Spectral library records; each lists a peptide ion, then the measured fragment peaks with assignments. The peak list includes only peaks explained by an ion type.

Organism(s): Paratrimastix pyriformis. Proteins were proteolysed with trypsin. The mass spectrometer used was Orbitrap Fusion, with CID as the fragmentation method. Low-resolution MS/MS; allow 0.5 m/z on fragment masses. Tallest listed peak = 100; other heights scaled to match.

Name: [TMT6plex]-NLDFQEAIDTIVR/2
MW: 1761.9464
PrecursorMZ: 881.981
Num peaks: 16
344.4 18 b1
429.3 11 a2
488.4 100 y4
572.3 66 b3
603.5 12 y5
716.3 12 y6
719.3 28 b4
787.6 34 y7
976.6 28 b6
1047.5 23 b7
1142.8 12 b8-H2O
1160.6 19 b8
1191.7 77 y10
1275.7 86 b9
1306.9 18 y11
1589.0 12 b12
Probability correct: 99%